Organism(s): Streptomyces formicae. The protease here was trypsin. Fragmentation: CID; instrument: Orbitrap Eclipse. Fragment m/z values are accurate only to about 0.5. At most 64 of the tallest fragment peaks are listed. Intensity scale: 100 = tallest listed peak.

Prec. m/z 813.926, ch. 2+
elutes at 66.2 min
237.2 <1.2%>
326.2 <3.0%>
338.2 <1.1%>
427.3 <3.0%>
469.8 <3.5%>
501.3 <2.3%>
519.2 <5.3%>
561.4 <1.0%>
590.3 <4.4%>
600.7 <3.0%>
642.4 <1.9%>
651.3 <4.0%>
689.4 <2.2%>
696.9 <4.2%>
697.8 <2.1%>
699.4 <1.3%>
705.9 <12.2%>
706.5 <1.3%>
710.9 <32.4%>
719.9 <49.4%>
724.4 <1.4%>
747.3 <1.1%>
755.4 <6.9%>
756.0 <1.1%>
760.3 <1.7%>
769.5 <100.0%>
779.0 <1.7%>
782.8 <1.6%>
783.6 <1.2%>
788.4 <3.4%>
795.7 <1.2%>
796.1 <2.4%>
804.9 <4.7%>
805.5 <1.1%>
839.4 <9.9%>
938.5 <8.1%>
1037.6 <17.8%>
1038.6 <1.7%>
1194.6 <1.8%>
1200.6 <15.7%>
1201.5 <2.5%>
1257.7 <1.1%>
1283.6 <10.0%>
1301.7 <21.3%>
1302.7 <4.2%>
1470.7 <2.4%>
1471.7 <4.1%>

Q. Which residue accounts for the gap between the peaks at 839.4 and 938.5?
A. Delta = 99.1; match: valine (V) (residue mass 99.1).

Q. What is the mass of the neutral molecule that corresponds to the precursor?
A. The value is 1625.837 Da, the product of (m/z − 1.00728) and 2.

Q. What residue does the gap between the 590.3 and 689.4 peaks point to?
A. The gap equals 99.1 and corresponds to valine (V), which has a residue mass of 99.1.

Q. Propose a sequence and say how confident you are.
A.
#1 (tmtpro)-QGAYDVVYTHVA [very high, 99%]

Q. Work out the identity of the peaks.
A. y3 (326.2), y4 (427.3), y5 (590.3), y6 (689.4), b10-18^2 (710.9), b10^2 (719.9), b4 (724.4), b11^2 (769.5), y7 (788.4), p-18^2 (804.9), b5 (839.4), b6 (938.5), b7 (1037.6), b7 M+1 (1038.6), b8 (1200.6), b8 M+1 (1201.5), b9-18 (1283.6), b9 (1301.7), b9 M+1 (1302.7)

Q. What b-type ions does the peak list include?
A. b4, b5, b6, b7, b8, b9, b10 and b11.

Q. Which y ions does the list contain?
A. y3, y4, y5, y6 and y7.

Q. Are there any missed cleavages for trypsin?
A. Missed sites: 0.